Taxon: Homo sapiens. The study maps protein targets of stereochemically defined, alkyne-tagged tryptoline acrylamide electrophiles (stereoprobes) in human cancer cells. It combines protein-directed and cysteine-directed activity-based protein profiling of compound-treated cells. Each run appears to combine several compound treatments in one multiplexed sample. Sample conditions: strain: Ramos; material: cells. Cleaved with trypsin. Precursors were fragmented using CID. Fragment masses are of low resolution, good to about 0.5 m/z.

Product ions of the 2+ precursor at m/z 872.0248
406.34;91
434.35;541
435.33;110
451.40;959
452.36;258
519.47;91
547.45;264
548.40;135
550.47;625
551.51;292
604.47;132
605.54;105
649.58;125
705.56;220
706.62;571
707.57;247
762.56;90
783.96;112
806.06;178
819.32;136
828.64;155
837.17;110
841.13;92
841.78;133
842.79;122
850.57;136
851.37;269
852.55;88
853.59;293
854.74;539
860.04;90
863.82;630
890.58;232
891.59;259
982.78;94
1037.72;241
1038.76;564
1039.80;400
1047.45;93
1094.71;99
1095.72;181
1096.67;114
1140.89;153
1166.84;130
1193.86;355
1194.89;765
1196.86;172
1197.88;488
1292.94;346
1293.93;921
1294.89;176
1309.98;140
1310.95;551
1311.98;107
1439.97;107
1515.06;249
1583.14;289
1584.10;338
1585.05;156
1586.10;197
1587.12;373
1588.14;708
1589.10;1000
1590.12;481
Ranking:
  [+304.2071]-ELGTGQFGVVK[+304.2071] [99%]
Modifications: a TMTpro tag on the N-terminus and a TMTpro tag on K11; Elemental formula: C67[13C]14H133N15[15N]4O22; Monoisotopic mass: 1742.0224 Da; Precursor mass error: +7.3 ppm; Share of listed intensity explained: 41%; Bonds covered: 10 of 10; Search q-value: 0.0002; Organism: Homo sapiens; Measured neutral mass: 1742.035 Da; Order not fixed by the main ion series: none
Peak annotations:
- a1+, 406.34
- b1+, 434.35
- b1+ isotope, 435.33
- y1+, 451.40
- y1+ isotope, 452.36
- a2+, 519.47
- b2+, 547.45
- y2+, 550.47
- y2+ isotope, 551.51
- b3+, 604.47
- y3+, 649.58
- b4+, 705.56
- y4+, 706.62
- y4+ isotope, 707.57
- b5+, 762.56
- y5+, 853.59
- b6+, 890.58
- b7+, 1037.72
- y7+, 1038.76
- y7+ isotope, 1039.80
- b8+, 1094.71
- b9+, 1193.86
- y9+, 1196.86
- b10+, 1292.94
- y10+, 1309.98